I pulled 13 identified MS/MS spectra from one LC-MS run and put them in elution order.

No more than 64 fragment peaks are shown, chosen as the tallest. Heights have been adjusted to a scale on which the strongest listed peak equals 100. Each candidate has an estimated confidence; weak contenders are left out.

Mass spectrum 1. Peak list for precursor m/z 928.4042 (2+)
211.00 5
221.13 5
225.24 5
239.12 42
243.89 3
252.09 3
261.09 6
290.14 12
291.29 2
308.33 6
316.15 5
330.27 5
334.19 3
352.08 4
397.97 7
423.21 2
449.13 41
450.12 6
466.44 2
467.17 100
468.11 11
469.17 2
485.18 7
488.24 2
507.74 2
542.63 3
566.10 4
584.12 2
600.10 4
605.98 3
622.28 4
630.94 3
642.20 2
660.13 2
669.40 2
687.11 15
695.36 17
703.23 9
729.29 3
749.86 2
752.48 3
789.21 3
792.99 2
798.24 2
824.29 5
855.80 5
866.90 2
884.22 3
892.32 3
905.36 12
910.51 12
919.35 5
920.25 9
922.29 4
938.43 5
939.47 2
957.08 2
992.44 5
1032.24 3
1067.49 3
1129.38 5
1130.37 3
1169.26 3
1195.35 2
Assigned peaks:
261.09: y(2)+ +NQ
485.18: y(4)+ +SH
600.10: y(5)+ +D
687.11: y(6)+ +S
824.29: y(7)+ +H
938.43: y(8)+ +N
1067.49: y(9)+ +E
1195.35: y(10)+ +Q
695.36: y(12)++ +PP
239.12: b(2)+ +HT
352.08: b(3)+ +I
467.17: b(4)+ +D
221.13: b(2)-H2O+
334.19: b(3)-H2O+
449.13: b(4)-H2O+
211.00: a(2)+
919.35: precursor-H2O++
450.12: b(4)-H2O+ iso1
939.47: y(8)+ iso1
Possible peptides:
1. HTIDPPQENHSDSHNQ, probability 99%
Mods: none; Matched intensity: 59%; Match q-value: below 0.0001; From protein: Uncharacterized membrane protein YtzI (ytzI, C0H3Q1); Protein's organism: Bacillus subtilis

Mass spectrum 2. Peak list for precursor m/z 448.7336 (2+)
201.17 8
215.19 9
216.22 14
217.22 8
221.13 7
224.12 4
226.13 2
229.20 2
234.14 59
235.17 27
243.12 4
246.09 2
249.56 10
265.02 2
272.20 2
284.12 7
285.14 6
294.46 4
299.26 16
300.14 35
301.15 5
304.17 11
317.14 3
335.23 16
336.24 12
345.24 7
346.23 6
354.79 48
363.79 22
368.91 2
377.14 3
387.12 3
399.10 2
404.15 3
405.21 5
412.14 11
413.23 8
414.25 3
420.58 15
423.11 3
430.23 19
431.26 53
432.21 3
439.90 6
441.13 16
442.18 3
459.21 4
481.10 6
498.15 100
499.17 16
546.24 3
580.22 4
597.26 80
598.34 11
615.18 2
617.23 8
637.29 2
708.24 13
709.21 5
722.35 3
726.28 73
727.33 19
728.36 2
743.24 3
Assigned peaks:
304.17: y(2)+ +ER
441.13: y(3)+ +H
498.15: y(4)+ +G
249.56: y(4)++
597.26: y(5)+ +V
299.26: y(5)++
726.28: y(6)+ +E
363.79: y(6)++
300.14: b(3)+ +GLE
399.10: b(4)+ +V
722.35: b(7)+ +GHE
423.11: y(3)-H2O+
580.22: y(5)-NH3+
354.79: y(6)-H2O++
272.20: a(3)+
442.18: y(3)+ iso1
499.17: y(4)+ iso1
598.34: y(5)+ iso1
727.33: y(6)+ iso1
Possible peptides:
1. GLEVGHER, probability 99%
Mods: none; Matched intensity: 54%; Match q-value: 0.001; From protein: Uncharacterized zinc protease YmxG (ymxG, Q04805); Protein's organism: Bacillus subtilis

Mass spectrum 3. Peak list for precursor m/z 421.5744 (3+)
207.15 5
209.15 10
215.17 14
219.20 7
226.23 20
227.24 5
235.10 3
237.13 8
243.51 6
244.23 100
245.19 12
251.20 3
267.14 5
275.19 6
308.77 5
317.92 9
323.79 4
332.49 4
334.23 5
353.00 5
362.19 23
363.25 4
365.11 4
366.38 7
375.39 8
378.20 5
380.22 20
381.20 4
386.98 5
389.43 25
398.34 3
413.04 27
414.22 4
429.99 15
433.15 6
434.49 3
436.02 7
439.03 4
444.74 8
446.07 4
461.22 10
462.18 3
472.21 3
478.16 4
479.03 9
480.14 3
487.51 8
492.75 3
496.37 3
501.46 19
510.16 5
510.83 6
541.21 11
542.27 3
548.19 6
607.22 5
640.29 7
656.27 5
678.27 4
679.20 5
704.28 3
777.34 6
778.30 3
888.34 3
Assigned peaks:
244.23: y(2)+ +PK
472.21: y(4)+ +ID
656.27: y(6)+ +PS
380.22: b(3)+ +ELH
704.28: b(6)+ +VKP
226.23: y(2)-H2O+
362.19: b(3)-H2O+
461.22: b(4)-H2O+
501.46: b(9)-H2O++
215.17: a(2)+
363.25: b(3)-H2O+ iso1
381.20: b(3)+ iso1
462.18: b(4)-H2O+ iso1
Possible peptides:
1. ELHVKPSIDPK, probability 99%
Mods: none; Matched intensity: 41%; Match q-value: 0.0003; From protein: NH(3)-dependent NAD(+) synthetase (nadE, P08164); Protein's organism: Bacillus subtilis

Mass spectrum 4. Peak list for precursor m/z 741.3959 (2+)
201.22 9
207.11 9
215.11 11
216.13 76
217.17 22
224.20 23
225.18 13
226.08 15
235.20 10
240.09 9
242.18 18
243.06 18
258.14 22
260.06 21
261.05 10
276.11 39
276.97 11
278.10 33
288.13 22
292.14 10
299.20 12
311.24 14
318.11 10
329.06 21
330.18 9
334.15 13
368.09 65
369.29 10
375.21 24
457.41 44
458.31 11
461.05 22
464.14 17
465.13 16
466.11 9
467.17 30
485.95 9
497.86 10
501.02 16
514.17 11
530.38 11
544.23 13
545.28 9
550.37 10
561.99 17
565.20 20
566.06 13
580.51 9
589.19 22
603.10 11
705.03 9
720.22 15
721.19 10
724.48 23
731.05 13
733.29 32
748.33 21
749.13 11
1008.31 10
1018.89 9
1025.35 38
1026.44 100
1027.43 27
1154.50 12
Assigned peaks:
278.10: y(2)+ +MK
464.14: y(3)+ +W
565.20: y(4)+ +T
1025.35: y(8)+
242.18: b(2)+ +KL
329.06: b(3)+ +S
457.41: b(4)+ +K
260.06: y(2)-H2O+
224.20: b(2)-H2O+
311.24: b(3)-H2O+
733.29: precursor-NH3++
458.31: b(4)+ iso1
Possible peptides:
1. KLSKPSFETWMK, probability 99%
Mods: none; Matched intensity: 24%; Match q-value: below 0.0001; From protein: Chromosomal replication initiator protein DnaA (dnaA, P05648); Protein's organism: Bacillus subtilis

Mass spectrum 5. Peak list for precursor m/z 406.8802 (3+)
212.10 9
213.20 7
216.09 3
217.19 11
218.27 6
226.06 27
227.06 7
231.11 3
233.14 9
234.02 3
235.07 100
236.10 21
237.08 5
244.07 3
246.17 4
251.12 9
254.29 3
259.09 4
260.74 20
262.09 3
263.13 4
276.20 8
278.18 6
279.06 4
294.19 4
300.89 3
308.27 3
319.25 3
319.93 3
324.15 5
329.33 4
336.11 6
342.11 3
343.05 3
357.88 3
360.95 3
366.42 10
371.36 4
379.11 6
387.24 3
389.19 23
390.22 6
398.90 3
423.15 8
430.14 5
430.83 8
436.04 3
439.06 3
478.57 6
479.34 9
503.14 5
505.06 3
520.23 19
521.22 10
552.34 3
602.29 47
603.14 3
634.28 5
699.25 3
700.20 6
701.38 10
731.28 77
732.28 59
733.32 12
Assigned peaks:
276.20: y(2)+ +TR
423.15: y(3)+ +F
212.10: y(3)++
520.23: y(4)+ +P
260.74: y(4)++
634.28: y(5)+ +N
731.28: y(6)+ +P
366.42: y(6)++
263.13: b(2)+ +DF
699.25: b(6)+
235.07: a(2)+
Possible peptides:
1. DFPKPNPFTR, probability 99%
Mods: none; Matched intensity: 38%; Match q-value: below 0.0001; From protein: Molybdopterin molybdenumtransferase (moeA, O31703); Protein's organism: Bacillus subtilis

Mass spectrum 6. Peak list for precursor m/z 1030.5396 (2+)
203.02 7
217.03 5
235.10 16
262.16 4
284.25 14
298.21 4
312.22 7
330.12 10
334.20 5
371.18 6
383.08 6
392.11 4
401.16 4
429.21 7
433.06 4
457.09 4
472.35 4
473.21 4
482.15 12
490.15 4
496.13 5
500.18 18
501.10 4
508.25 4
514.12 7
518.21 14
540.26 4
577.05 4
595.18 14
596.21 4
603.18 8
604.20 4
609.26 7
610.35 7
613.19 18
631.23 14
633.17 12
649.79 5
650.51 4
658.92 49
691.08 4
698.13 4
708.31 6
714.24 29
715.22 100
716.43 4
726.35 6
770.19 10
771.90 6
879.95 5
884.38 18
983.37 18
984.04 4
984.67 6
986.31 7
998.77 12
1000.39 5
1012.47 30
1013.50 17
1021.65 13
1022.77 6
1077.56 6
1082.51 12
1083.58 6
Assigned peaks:
312.22: y(2)+ +HR
633.17: y(5)+ +GTY
770.19: y(6)+ +H
884.38: y(7)+ +N
983.37: y(8)+ +V
1082.51: y(9)+ +V
610.35: y(10)++ +H
658.92: y(11)++ +P
715.22: y(12)++ +L
771.90: y(13)++ +L
879.95: y(15)++ +SE
203.02: b(2)+ +TT
518.21: b(5)+ +VSE
631.23: b(6)+ +L
1077.56: b(10)+
714.24: b(13)++ +VNH
457.09: y(3)-H2O+
284.25: b(3)-H2O+
371.18: b(4)-H2O+
500.18: b(5)-H2O+
613.19: b(6)-H2O+
726.35: b(7)-H2O+
490.15: a(5)+
603.18: a(6)+
1021.65: precursor-H2O++
501.10: b(5)-H2O+ iso1
1083.58: y(9)+ iso1
Possible peptides:
1. TTVSELLPHVVNHGTYHR, probability 99%
Mods: none; Matched intensity: 62%; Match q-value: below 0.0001; From protein: Protein DinB (dinB, Q02886); Protein's organism: Bacillus subtilis

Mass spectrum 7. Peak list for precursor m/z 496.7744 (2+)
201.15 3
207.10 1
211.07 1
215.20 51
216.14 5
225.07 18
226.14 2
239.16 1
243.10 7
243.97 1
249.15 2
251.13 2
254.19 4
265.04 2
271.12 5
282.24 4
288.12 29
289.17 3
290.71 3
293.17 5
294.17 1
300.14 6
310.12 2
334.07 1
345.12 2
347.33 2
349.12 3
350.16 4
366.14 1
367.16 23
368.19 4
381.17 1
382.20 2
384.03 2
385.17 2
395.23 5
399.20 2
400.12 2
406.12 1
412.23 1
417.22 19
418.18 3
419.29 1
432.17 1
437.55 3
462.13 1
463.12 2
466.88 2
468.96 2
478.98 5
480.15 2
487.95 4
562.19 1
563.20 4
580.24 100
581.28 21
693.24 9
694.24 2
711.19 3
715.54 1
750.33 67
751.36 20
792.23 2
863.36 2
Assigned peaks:
288.12: y(2)+ +LR
417.22: y(3)+ +E
580.24: y(4)+ +Y
290.71: y(4)++
693.24: y(5)+ +I
347.33: y(5)++
750.33: y(6)+ +G
243.10: b(2)+ +EL
300.14: b(3)+ +G
271.12: y(2)-NH3+
399.20: y(3)-H2O+
563.20: y(4)-NH3+
225.07: b(2)-H2O+
395.23: b(4)-H2O+
215.20: a(2)+
385.17: a(4)+
367.16: y(6)-H2O++ or y(6)-NH3++
418.18: y(3)+ iso1
581.28: y(4)+ iso1
694.24: y(5)+ iso1
751.36: y(6)+ iso1
Possible peptides:
1. ELGIYELR, probability 99%
Mods: none; Matched intensity: 80%; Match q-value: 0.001; From protein: Bacitracin export ATP-binding protein BceA (bceA, O34697); Protein's organism: Bacillus subtilis

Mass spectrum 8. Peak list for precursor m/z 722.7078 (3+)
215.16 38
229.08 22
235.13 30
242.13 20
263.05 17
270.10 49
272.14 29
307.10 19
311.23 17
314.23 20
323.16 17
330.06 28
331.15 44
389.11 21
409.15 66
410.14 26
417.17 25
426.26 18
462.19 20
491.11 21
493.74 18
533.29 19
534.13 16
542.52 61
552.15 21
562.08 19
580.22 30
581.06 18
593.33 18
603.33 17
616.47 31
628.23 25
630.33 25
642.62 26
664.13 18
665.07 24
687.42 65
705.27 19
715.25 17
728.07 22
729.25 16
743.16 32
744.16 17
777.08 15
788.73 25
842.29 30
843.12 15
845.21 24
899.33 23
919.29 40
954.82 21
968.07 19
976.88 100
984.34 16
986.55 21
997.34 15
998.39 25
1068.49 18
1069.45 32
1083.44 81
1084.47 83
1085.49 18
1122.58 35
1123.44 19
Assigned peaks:
307.10: y(2)+ +C(cam)K
491.11: y(4)+ +AL
628.23: y(5)+ +H
842.29: y(7)+ +TL
899.33: y(8)+ +G
986.55: y(9)+ +S
493.74: y(9)++
242.13: b(2)+ +IK
984.34: b(8)+
311.23: a(3)+
533.29: b(9)-H2O++ or y(10)-H2O++
542.52: y(10)++ or b(9)++
1083.44: y(10)+ or b(9)+
843.12: y(7)+ iso1
Possible peptides:
1. IKPGDFYYVPSGTLHALC(cam)K, probability 99%
Mods: carbamidomethylation on C18; Matched intensity: 22%; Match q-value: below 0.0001; From protein: Putative mannose-6-phosphate isomerase YvyI (yvyI, P39841); Protein's organism: Bacillus subtilis

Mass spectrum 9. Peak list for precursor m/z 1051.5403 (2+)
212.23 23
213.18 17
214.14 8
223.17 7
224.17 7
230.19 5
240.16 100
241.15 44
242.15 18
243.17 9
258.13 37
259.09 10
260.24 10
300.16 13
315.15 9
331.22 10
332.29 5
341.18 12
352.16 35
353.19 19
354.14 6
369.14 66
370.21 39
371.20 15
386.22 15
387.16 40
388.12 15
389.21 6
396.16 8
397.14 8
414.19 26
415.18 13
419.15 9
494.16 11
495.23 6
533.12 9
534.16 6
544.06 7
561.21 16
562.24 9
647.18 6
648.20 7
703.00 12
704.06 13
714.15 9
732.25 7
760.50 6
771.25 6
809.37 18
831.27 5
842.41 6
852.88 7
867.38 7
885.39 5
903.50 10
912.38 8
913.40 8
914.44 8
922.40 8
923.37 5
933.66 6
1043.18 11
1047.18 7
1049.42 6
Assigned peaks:
647.18: y(7)+
760.50: y(8)+ +I
414.19: y(4)-H2O+
352.16: b(3)-H2O+
1049.42: b(10)-NH3+
Possible peptides:
1. QLQPC(cam)GVPGELYISGASVAR, probability 90%
Mods: carbamidomethylation on C5; Matched intensity: 9%; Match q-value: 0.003; From protein: Plipastatin synthase subunit D (ppsD, P94459); Protein's organism: Bacillus subtilis

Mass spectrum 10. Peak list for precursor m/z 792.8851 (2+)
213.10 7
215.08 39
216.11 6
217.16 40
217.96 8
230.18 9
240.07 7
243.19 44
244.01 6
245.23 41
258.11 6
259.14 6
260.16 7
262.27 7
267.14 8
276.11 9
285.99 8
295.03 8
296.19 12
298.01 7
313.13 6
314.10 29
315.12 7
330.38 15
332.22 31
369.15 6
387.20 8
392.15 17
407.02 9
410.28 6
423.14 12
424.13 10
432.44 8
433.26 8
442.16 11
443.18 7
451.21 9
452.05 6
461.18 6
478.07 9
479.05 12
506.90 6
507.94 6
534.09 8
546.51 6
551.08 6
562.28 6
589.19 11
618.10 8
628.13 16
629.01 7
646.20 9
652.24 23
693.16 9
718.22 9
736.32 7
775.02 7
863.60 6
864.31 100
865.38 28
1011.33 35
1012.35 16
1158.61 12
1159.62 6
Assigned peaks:
276.11: y(2)+ +EK
423.14: y(3)+ +F
551.08: y(4)+ +Q
652.24: y(5)+ +T
864.31: y(7)+ +PD
1011.33: y(8)+ +F
1158.61: y(9)+ +F
628.13: y(10)++ +P
736.32: y(12)++ +ES
243.19: b(2)+ +IE
258.11: y(2)-H2O+
215.08: a(2)+
865.38: y(7)+ iso1
1012.35: y(8)+ iso1
1159.62: y(9)+ iso1
Possible peptides:
1. IESPFFPDTQFEK, probability 99%
Mods: none; Matched intensity: 42%; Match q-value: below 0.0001; From protein: DNA translocase SftA (sftA, C0SP86); Protein's organism: Bacillus subtilis

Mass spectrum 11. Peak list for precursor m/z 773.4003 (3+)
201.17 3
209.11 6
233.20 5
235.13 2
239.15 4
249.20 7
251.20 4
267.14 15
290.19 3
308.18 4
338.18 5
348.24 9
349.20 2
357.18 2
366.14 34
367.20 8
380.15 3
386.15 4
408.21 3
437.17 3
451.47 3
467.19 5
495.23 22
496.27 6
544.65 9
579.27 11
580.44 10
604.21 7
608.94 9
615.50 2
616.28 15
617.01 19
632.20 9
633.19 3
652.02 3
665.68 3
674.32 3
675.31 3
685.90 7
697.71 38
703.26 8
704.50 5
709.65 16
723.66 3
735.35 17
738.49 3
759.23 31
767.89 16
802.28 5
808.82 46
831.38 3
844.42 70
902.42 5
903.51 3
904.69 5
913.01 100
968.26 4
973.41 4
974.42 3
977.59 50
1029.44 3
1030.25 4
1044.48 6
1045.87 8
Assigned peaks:
579.27: y(4)+
735.35: y(5)+ +R
616.28: y(11)++
759.23: y(14)++ +VAD
808.82: y(15)++ +V
844.42: y(16)++ +A
608.94: y(17)+++ +H
697.71: y(19)+++ +HE
366.14: b(3)+ +DLH
495.23: b(4)+ +E
632.20: b(5)+ +H
703.26: b(6)+ +A
802.28: b(7)+ +V
544.65: b(10)++ +VAD
831.38: y(6)-NH3+
902.42: y(7)-NH3+
1044.48: y(9)-NH3+
348.24: b(3)-H2O+
201.17: a(2)+
338.18: a(3)+
709.65: y(13)++ or b(20)-H2O+++
367.20: b(3)+ iso1
496.27: b(4)+ iso1
633.19: b(5)+ iso1
Possible peptides:
1. DLHEHAVVADAVAAALRPFC(cam)R, probability 99%
Mods: carbamidomethylation on C20; Matched intensity: 53%; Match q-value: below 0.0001; From protein: Isochorismate synthase DhbC (dhbC, P45744); Protein's organism: Bacillus subtilis

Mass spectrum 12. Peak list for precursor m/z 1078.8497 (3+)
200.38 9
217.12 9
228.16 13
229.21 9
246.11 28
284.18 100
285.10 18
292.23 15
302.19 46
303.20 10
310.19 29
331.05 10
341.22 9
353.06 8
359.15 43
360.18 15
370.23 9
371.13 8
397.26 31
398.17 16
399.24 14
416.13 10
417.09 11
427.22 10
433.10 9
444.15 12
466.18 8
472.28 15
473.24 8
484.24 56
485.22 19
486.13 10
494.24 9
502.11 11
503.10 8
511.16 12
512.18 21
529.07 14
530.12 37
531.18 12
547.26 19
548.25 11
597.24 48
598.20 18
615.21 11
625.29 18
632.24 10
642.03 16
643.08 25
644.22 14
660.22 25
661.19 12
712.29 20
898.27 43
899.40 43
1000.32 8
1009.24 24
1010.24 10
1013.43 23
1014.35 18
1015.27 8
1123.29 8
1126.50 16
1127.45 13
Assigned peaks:
310.19: y(2)+ +YK
397.26: y(3)+ +S
484.24: y(4)+ +S
597.24: y(5)+ +I
712.29: y(6)+ +D
898.27: y(8)+ +GE
1013.43: y(9)+ +D
1126.50: y(10)+ +L
1009.24: y(18)++
1123.29: y(20)++ +LD
302.19: b(3)+ +STI
547.26: b(5)+ +MN
466.18: y(4)-H2O+
284.18: b(3)-H2O+
530.12: b(5)-NH3+
485.22: y(4)+ iso1
531.18: b(5)-NH3+ iso1
598.20: y(5)+ iso1
1014.35: y(9)+ iso1
1127.45: y(10)+ iso1
Possible peptides:
1. STIMNIIGC(cam)LDRPTSGTYQLDGEDISSYK, probability 99%
Mods: carbamidomethylation on C9; Matched intensity: 49%; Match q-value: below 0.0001; From protein: Uncharacterized ABC transporter ATP-binding protein YknY (yknY, O31711); Protein's organism: Bacillus subtilis

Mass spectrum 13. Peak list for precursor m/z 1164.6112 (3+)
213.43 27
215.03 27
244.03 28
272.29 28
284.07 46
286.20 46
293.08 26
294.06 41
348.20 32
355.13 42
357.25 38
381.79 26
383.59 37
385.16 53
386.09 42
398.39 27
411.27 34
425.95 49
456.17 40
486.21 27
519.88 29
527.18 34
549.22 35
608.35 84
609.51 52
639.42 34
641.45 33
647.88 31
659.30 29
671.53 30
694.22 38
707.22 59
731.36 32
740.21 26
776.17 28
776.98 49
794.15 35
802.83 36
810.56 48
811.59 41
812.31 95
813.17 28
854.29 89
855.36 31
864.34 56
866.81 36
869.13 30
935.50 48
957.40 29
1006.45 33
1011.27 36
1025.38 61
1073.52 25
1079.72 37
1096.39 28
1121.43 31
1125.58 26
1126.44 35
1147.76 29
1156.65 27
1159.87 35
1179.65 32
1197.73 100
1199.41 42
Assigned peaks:
294.06: y(2)+ +FK
608.35: y(6)+
707.22: y(7)+ +V
854.29: y(8)+ +F
1125.58: y(11)+ +DGV
935.50: y(18)++
1006.45: y(20)++ +AA
812.31: b(8)+
1025.38: b(11)+ +GGV
1096.39: b(12)+ +A
293.08: b(3)-NH3+
802.83: b(18)-H2O++
813.17: b(8)+ iso1
855.36: y(8)+ iso1
Possible peptides:
1. LPVVNFAAGGVATPADAALMMQLGADGVFVGSGIFK, probability 90%
Mods: none; Matched intensity: 27%; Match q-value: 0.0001; From protein: Pyridoxal 5'-phosphate synthase subunit PdxS (pdxS, P37527); Protein's organism: Bacillus subtilis

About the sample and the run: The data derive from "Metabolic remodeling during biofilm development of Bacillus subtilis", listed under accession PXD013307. The sample derives from Bacillus subtilis subsp. subtilis NCIB 3610 = ATCC 6051 = DSM 10. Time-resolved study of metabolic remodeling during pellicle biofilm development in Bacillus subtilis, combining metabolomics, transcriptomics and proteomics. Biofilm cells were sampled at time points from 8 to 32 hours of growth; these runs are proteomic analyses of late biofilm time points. Experimental condition: strain: NCIB 3610; material: pellicle biofilm cells; time: 28 h. The enzyme used for digestion was trypsin. Dissociation method: HCD. Fragment masses are of low resolution, good to about 0.5 m/z.